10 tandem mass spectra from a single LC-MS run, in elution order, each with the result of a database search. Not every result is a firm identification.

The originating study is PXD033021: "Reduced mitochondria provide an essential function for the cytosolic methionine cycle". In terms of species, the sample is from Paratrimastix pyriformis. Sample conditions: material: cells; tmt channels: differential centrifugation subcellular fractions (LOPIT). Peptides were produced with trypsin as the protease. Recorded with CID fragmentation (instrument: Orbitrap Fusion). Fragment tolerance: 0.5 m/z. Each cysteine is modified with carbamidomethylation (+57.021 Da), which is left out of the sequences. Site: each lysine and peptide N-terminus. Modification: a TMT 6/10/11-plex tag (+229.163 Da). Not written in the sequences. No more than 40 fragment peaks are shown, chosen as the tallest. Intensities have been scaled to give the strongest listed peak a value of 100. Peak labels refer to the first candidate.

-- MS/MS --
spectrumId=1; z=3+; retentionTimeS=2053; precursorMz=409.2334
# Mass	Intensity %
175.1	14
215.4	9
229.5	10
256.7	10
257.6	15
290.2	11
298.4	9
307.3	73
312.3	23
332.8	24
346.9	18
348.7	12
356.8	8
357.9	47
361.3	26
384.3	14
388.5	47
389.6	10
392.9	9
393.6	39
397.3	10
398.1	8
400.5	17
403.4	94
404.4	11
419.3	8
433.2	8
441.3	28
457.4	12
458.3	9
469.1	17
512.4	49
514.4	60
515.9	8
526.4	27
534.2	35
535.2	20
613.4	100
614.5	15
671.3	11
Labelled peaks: 175.1 -> y1, 312.3 -> y2, 441.3 -> y3, 512.4 -> y4, 256.7 -> y4²⁺, 613.4 -> y5, 356.8 -> y6²⁺, 457.4 -> b2, 514.4 -> b3, 357.9 -> b5²⁺, 393.6 -> b6²⁺, 526.4 -> b8²⁺, 384.3 -> b6-H2O²⁺, 298.4 -> b4-H2O²⁺ or y5-H2O²⁺, 307.3 -> y5²⁺ or b4²⁺, 403.4 -> prec-H2O³⁺, 614.5 -> y5 13C
Candidates:
* QVGVTAEHR 0.99
Formula: C49[13C]4H89N16[15N]O16 | Calculated mass: 1224.6778 Da | Matched intensity: 64% | Cleavages seen: 7 of 8 | Source protein: Highly reducing polyketide synthase sdnO (PAPYR_8743, A0ABQ8UFG9) | Observed mass: 1224.678 Da

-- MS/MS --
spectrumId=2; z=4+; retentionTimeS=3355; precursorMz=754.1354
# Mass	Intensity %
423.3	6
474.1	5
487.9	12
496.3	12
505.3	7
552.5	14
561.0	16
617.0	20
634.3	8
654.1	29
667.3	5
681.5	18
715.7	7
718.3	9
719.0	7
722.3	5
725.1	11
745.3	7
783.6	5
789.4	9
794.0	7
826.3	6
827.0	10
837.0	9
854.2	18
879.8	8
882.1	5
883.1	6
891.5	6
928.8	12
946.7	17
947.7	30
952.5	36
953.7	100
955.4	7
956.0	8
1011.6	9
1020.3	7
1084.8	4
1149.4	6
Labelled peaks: 505.3 -> y2, 634.3 -> y3, 496.3 -> y4²⁺, 561.0 -> y5²⁺, 654.1 -> y7²⁺, 718.3 -> y8²⁺, 955.4 -> y12²⁺, 1020.3 -> y13²⁺, 1084.8 -> y14²⁺, 423.3 -> b3²⁺, 487.9 -> b4²⁺, 552.5 -> b5²⁺, 617.0 -> b6²⁺, 681.5 -> b7²⁺, 725.1 -> b8²⁺, 789.4 -> b9²⁺, 854.2 -> b10²⁺, 1011.6 -> b13²⁺, 837.0 -> b15³⁺, 879.8 -> b16³⁺
Candidates:
* KEEEEEESEEGEEKEEK isolated at M+1 0.99
Formula: C115[13C]16H210N24[15N]4O51 | Calculated mass: 3011.5118 Da | Matched intensity: 44% | Cleavages seen: 13 of 16 | Source protein: Uncharacterized protein (PAPYR_6373, A0ABQ8UFF5) | Observed mass: 3012.512 Da (M+1 peak)

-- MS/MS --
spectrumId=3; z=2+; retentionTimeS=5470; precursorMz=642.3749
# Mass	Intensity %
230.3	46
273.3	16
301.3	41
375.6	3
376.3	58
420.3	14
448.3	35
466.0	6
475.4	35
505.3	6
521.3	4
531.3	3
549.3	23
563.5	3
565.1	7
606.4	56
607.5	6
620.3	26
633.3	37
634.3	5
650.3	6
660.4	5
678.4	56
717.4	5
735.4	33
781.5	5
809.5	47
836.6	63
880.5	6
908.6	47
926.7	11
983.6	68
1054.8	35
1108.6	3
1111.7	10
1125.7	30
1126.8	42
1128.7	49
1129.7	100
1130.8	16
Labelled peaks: 376.3 -> y1, 475.4 -> y2, 606.4 -> y3, 735.4 -> y4, 836.6 -> y5, 983.6 -> y6, 301.3 -> b1, 448.3 -> b2, 549.3 -> b3, 678.4 -> b4, 809.5 -> b5, 908.6 -> b6, 717.4 -> y4-H2O, 531.3 -> b3-H2O, 660.4 -> b4-H2O, 273.3 -> a1, 420.3 -> a2, 521.3 -> a3, 650.3 -> a4, 781.5 -> a5, 880.5 -> a6, 633.3 -> prec-H2O²⁺, 607.5 -> y3 13C
Candidates:
* AFTEMVK 0.99
Formula: C53[13C]8H100N10[15N]2O15S | Calculated mass: 1282.7361 Da | Matched intensity: 63% | Cleavages seen: 6 of 6 | Source protein: Large subunit ribosomal protein L38e (PAPYR_7711, A0ABQ8UC90) | Observed mass: 1282.735 Da

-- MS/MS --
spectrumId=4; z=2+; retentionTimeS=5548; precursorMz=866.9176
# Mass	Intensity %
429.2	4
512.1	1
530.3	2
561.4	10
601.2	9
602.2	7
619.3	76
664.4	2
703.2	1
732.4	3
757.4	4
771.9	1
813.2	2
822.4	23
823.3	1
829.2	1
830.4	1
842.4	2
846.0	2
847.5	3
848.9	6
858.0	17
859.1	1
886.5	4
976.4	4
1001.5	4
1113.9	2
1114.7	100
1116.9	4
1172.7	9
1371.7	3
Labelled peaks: 619.3 -> y6, 732.4 -> y7, 847.5 -> y8, 976.4 -> y9, 1172.7 -> y11, 561.4 -> b3, 757.4 -> b5, 886.5 -> b6, 1001.5 -> b7, 1114.7 -> b8, 1371.7 -> b10, 601.2 -> y6-H2O, 858.0 -> prec-H2O²⁺
Candidates:
* TTEPVEDIPCGNTA 0.90
Formula: C69[13C]4H118N17[15N]O28S | Calculated mass: 1731.8188 Da | Matched intensity: 80% | Cleavages seen: 6 of 13 | Observed mass: 1731.821 Da

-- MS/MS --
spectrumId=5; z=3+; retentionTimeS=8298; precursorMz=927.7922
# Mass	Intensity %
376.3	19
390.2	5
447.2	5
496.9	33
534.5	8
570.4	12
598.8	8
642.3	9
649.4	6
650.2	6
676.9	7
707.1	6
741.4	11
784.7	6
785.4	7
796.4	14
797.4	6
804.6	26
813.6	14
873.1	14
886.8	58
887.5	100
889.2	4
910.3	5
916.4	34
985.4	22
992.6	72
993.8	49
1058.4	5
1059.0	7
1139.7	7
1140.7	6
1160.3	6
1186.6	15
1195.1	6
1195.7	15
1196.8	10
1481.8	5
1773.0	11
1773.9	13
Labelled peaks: 376.3 -> y1, 447.2 -> y2, 534.5 -> y3, 649.4 -> y4, 796.4 -> y5, 992.6 -> y7, 496.9 -> y7²⁺, 1139.7 -> y8, 570.4 -> y8²⁺, 598.8 -> y9²⁺, 642.3 -> y10²⁺, 390.2 -> b1, 650.2 -> b3, 797.4 -> y5 13C
Candidates:
* CPYGAM[Oxidation]SQDIESGFPVFDSAK isolated at M+1 0.90
Formula: C117[13C]8H188N26[15N]2O39S2 | Calculated mass: 2779.3239 Da | Matched intensity: 31% | Cleavages seen: 11 of 20 | Source protein: Flavodoxin-ferredoxin fusion protein (PAPYR_13542, A0ABQ8UFS8) | Observed mass: 2780.355 Da (M+1 peak)

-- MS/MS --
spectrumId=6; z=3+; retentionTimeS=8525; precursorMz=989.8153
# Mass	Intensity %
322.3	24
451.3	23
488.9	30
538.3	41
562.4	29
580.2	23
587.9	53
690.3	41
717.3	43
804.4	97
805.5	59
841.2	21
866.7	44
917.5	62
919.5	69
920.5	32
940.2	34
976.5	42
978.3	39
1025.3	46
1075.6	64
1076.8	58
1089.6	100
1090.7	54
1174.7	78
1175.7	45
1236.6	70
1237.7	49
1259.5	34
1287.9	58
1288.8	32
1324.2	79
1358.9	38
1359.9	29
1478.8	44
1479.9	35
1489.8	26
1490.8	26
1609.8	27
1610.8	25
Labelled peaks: 322.3 -> y2, 451.3 -> y3, 580.2 -> y4, 717.3 -> y5, 804.4 -> y6, 917.5 -> y7, 1089.6 -> y9, 1236.6 -> y10, 1478.8 -> y12, 1609.8 -> y13, 841.2 -> y14²⁺, 1025.3 -> y18²⁺, 562.4 -> b3, 690.3 -> b4, 919.5 -> b6, 976.5 -> b7, 488.9 -> b7²⁺, 1075.6 -> b8, 1174.7 -> b9, 1287.9 -> b10, 1358.9 -> b11, 1489.8 -> b12, 866.7 -> b14²⁺, 940.2 -> b15²⁺, 1259.5 -> b21²⁺, 920.5 -> b6 13C, 1090.7 -> y9 13C, 1175.7 -> b9 13C, 1237.7 -> y10 13C, 1288.8 -> b10 13C, 1359.9 -> b11 13C, 1479.9 -> y12 13C, 1490.8 -> b12 13C, 1610.8 -> y13 13C
Candidates:
* FNAQNN[Deamidated]GVVLAMNQFGDLSHEEFR 0.75
* FNAQN[Deamidated]NGVVLAMNQFGDLSHEEFR 0.20
Source protein: Cysteine proteinase 3 (PAPYR_4422, A0ABQ8UKC4) | Observed mass: 2966.424 Da

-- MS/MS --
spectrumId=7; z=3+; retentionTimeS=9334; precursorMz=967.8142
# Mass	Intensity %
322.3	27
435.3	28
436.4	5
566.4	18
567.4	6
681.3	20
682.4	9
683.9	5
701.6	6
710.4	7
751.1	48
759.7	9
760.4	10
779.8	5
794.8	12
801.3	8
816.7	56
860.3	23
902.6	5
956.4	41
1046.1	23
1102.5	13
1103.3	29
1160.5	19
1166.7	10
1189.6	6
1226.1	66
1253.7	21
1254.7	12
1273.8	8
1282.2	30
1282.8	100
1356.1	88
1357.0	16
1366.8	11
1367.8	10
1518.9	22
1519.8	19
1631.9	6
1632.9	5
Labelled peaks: 322.3 -> y2, 435.3 -> y3, 902.6 -> b6, 1189.6 -> b9, 710.4 -> b11²⁺, 1518.9 -> b12, 759.7 -> b12²⁺, 1631.9 -> b13, 816.7 -> b13²⁺, 860.3 -> b14²⁺, 1046.1 -> b17²⁺, 1102.5 -> b18²⁺, 1160.5 -> b19²⁺, 701.6 -> b11-H2O²⁺, 751.1 -> b12-H2O²⁺, 436.4 -> y3 13C, 1519.8 -> b12 13C, 1632.9 -> b13 13C
Candidates:
* TVVDEETGEETVLSDQELDM[Oxidation]LFR isolated at M+1 0.80
* another sequence or form 0.20
Observed mass: 2900.421 Da (M+1 peak)

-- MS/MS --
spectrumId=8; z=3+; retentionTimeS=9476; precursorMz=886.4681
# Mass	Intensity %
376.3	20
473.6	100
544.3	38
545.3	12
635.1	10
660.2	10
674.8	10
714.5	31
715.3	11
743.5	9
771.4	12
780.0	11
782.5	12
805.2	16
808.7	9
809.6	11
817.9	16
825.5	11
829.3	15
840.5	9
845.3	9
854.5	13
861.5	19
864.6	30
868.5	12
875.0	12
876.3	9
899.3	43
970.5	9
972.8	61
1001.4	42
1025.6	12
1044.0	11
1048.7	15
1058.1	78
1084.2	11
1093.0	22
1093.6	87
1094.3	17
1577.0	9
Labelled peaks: 376.3 -> y1, 544.3 -> y3, 714.5 -> y5, 861.5 -> y6, 829.3 -> y13²⁺, 817.9 -> b14²⁺, 899.3 -> b15²⁺, 972.8 -> b16²⁺, 1001.4 -> b17²⁺, 1093.0 -> b19²⁺, 780.0 -> b13-H2O²⁺, 1048.7 -> b18-H2O²⁺, 1084.2 -> b19-H2O²⁺, 545.3 -> y3 13C, 715.3 -> y5 13C
Candidates:
* SAGLLDDVDQFDAGYFGIAPK 0.90
Formula: C116[13C]8H187N25[15N]2O37 | Calculated mass: 2656.3790 Da | Matched intensity: 41% | Cleavages seen: 8 of 20 | Source protein: Narbonolide/10-deoxymethynolide synthase PikA1 (PAPYR_8948, A0ABQ8U9J5) | Observed mass: 2656.382 Da

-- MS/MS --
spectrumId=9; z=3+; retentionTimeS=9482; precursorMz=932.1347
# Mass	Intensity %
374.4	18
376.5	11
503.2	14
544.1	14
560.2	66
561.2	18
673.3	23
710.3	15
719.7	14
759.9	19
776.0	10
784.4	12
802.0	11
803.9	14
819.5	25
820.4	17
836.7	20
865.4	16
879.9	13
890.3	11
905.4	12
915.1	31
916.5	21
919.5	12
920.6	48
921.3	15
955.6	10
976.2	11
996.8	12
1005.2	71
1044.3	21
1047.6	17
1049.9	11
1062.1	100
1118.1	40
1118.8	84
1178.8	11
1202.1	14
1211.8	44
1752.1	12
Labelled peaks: 374.4 -> y3, 503.2 -> y4, 560.2 -> y5, 673.3 -> y6, 915.1 -> y8, 1044.3 -> y9, 544.1 -> b3, 919.5 -> b7, 1047.6 -> b8, 719.7 -> b11²⁺, 784.4 -> b12²⁺, 819.5 -> b13²⁺, 1005.2 -> b16²⁺, 1118.1 -> b18²⁺, 865.4 -> y15-H2O²⁺, 710.3 -> b11-H2O²⁺, 1202.1 -> b20-H2O²⁺, 561.2 -> y5 13C
Candidates:
* SINFNGGQFDQEALQ[Deamidated]ELIGEAQR 0.35
* SINFNGGQFDQ[Deamidated]EALQELIGEAQR 0.15
* SINFN[Deamidated]GGQFDQEALQELIGEAQR 0.10
* another sequence or form 0.40
Observed mass: 2793.382 Da

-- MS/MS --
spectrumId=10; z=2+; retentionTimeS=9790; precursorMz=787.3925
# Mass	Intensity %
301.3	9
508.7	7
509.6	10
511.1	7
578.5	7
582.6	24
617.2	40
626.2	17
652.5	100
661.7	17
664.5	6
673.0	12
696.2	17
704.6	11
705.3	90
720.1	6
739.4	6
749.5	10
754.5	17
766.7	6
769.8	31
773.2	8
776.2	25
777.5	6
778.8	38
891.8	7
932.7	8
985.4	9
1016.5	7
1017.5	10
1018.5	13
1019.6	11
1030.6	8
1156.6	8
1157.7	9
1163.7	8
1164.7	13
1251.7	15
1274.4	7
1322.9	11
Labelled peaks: 673.0 -> y6, 301.3 -> b1, 511.1 -> b3, 626.2 -> b4, 754.5 -> b5, 1016.5 -> b7, 1163.7 -> b8, 778.8 -> prec-H2O²⁺
Candidates:
* APLDQFDFSASF 0.90
Formula: C71[13C]4H105N14[15N]O22 | Calculated mass: 1572.7663 Da | Matched intensity: 17% | Cleavages seen: 7 of 11 | Source protein: Maspardin (PAPYR_4260, A0ABQ8UPT6) | Observed mass: 1572.770 Da